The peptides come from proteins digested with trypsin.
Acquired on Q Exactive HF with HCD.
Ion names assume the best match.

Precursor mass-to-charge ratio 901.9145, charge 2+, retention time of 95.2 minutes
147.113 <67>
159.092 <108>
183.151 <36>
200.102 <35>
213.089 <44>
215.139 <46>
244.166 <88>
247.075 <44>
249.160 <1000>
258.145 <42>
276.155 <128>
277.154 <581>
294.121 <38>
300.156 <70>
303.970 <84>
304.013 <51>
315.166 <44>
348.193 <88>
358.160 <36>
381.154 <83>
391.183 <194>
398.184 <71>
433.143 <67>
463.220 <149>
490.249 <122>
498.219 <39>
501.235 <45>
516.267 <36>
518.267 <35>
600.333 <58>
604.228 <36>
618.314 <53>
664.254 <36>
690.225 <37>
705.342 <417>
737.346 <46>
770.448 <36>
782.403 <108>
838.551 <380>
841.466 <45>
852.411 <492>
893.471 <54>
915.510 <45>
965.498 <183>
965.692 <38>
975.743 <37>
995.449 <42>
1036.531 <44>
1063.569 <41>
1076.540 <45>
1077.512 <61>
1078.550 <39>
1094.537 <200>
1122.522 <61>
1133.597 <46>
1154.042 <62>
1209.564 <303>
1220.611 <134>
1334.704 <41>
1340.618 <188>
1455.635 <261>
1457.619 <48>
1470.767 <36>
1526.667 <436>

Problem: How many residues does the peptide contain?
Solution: It contains 15 residues.

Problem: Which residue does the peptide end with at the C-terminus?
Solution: Lysine, written K.

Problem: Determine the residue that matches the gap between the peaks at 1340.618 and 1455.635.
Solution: Measured gap 115.017 versus residue mass 115.027: a match to aspartate (D).

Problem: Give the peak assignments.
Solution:
* 147.113 = y1+ +K
* 276.155 = y2+ +E
* 391.183 = y3+ +D
* 490.249 = y4+ +V
* 618.314 = y5+ +Q
* 705.342 = y6+ +S
* 852.411 = y7+ +F
* 965.498 = y8+ +L
* 1094.537 = y9+ +E
* 1209.564 = y10+ +D
* 1340.618 = y11+ +M
* 1455.635 = y12+ +D
* 1526.667 = y13+ +A
* 277.154 = b2+ +YL
* 348.193 = b3+ +A
* 463.220 = b4+ +D
* 258.145 = y2-H2O+
* 1077.512 = y9-NH3+
* 249.160 = a2+
* 247.075 = internal DM
* 300.156 = internal LAD
* 315.166 = internal SQV
* 358.160 = internal DEL
* 433.143 = internal ADMD

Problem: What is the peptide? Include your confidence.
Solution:
1) YLADMDELFSQVDEK [99%]

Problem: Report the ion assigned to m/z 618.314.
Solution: m/z 618.314 = y5+; the last 5 residues (QVDEK), charge 1+.

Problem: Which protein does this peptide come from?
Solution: E3 ubiquitin-protein ligase CHIP (STUB1, E1B7G3), residues 496 to 510; the same sequence is also encoded elsewhere (other genes: 2).

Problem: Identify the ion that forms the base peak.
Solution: The ion observed at m/z 249.160 is a2+. It represents the first 2 residues (YL), charge 1+, minus CO.